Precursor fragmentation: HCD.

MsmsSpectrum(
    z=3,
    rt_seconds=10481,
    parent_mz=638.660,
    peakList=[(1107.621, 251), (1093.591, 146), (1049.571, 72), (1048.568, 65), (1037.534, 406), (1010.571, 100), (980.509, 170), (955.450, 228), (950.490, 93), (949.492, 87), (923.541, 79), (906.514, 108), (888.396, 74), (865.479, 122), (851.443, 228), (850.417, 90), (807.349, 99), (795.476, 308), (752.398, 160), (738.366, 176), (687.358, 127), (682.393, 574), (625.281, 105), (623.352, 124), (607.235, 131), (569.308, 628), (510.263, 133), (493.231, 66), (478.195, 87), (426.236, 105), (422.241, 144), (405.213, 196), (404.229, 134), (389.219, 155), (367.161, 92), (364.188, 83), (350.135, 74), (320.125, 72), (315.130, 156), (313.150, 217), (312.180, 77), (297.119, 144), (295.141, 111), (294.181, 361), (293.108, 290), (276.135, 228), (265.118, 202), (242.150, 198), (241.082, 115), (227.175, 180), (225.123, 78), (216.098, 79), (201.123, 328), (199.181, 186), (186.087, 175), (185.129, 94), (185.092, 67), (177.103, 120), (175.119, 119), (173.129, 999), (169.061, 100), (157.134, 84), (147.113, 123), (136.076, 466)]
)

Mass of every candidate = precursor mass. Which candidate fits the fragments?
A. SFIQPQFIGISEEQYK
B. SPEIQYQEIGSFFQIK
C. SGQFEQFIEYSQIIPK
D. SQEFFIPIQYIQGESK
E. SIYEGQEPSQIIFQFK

E, SIYEGQEPSQIIFQFK.

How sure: high, 99%
Peak identities: 173.129 (a2); 569.308 (y4); 682.393 (y5); 136.076 (Imm-Y); 294.181 (y2); 201.123 (b2); 795.476 (y6); 1107.621 (y9); 276.135 (int FQ); 313.150 (int PSQ); 242.150 (int QI); 405.213 (y3-NH3); 199.181 (int II-CO); 227.175 (int II); 186.087 (int GQ); 315.130 (int EGQ); 389.219 (int IFQ); 422.241 (y3); 297.119 (int EGQ-H2O); 404.229 (y3-H2O); 147.113 (y1); 295.141 (int PSQ-H2O); 906.514 (y7-NH3); 426.236 (int PSQI); 1010.571 (y8); 807.349 (b7); 478.195 (int YEGQ); 364.188 (b3); 216.098 (int SQ); 923.541 (y7); 350.135 (int YEG); 185.092 (int PS); 493.231 (b4)